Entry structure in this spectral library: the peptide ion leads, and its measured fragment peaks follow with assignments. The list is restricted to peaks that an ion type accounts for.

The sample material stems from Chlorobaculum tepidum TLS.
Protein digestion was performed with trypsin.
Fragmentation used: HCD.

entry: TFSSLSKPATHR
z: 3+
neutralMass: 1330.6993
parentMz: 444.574
masses: [198.124, 201.123, 216.134, 221.128, 249.123, 270.144, 288.155, 291.161, 312.178, 318.144, 355.209, 375.187, 398.724, 413.227, 455.266, 484.263, 498.782, 542.299, 564.289, 581.315, 615.834, 709.411, 796.442, 909.520]
heights: [29, 70, 214, 990, 79, 113, 51, 108, 34, 25, 39, 40, 29, 48, 40, 81, 77, 112, 72, 999, 33, 107, 299, 29]
assignment: ["int(SK-H2O)", "int(SL)", "int(SK)", "a2", "b2", "int(PAT)", "int(SSL)", "y5++", "y2", "b3-H2O", "y6++", "int(SSLS)", "y7++", "y3", "y8++", "y4", "y9++", "y10++", "y5-NH3", "y5", "y11++", "y6", "y7", "y8"]
Match probability: 99%

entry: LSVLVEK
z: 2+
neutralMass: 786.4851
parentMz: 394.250
masses: [183.113, 185.164, 187.108, 201.123, 213.159, 258.145, 276.155, 282.180, 300.192, 375.224, 488.308, 587.376, 674.408]
heights: [120, 443, 455, 403, 640, 797, 699, 210, 999, 804, 494, 460, 768]
assignment: ["b2-H2O", "int(VL-CO)", "int(SV)", "b2", "int(VL)", "y2-H2O", "y2", "b3-H2O", "b3", "y3", "y4", "y5", "y6"]
Match probability: 99%

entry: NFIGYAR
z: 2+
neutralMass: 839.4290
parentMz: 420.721
masses: [193.097, 221.092, 229.130, 234.124, 245.092, 246.156, 262.119, 292.129, 334.176, 358.176, 375.202, 392.192, 409.219, 449.214, 466.241, 562.299, 579.325, 726.391]
heights: [77, 88, 196, 905, 69, 93, 147, 48, 55, 25, 71, 49, 71, 90, 999, 60, 832, 48]
assignment: ["int(GY-CO)", "int(GY)", "y2-NH3", "a2", "b2-NH3", "y2", "b2", "int(GYA)", "int(IGY)", "b3-NH3", "b3", "y3-NH3", "y3", "y4-NH3", "y4", "y5-NH3", "y5", "y6"]
Match probability: 99%